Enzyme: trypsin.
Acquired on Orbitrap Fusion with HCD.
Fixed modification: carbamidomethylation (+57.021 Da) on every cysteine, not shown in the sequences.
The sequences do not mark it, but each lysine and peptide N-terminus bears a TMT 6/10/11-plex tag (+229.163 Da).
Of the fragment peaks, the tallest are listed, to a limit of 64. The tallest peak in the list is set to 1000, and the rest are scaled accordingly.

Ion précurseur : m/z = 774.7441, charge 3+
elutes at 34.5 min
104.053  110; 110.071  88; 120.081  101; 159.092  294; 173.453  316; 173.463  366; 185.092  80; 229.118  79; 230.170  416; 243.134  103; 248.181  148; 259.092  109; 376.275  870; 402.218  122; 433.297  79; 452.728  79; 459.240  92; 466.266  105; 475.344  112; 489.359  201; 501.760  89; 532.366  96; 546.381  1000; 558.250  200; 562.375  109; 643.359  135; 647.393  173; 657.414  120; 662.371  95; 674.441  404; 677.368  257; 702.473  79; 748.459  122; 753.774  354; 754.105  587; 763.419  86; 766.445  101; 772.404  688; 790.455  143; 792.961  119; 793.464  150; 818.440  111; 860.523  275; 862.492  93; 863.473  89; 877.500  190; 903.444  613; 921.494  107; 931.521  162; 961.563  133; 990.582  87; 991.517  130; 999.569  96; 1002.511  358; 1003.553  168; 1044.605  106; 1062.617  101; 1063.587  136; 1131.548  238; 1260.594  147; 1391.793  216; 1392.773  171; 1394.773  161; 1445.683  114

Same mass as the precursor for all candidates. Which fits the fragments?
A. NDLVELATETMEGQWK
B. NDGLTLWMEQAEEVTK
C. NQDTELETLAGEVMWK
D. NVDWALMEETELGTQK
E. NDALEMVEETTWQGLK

E. A count of matched b and y ions gives 2 for A, 2 for B, 2 for C, 1 for D and 14 for E.

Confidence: very strong, 99%
Fragment annotation: 104.05 [immonium M]; 159.09 [immonium W]; 229.12 [VE internal]; 230.17 [whole tag]; 243.13 [LE internal]; 259.09 [EE internal]; 376.28 [y1]; 459.24 [b2]; 489.36 [y2]; 546.38 [y3]; 643.36 [b4]; 657.41 [y4-NH3]; 674.44 [y4]; 772.40 [b5]; 860.52 [y5]; 903.44 [b6]; 961.56 [y6]; 1002.51 [b7]; 1044.61 [y7-H2O]; 1062.62 [y7]; 1131.55 [b8]; 1260.59 [b9]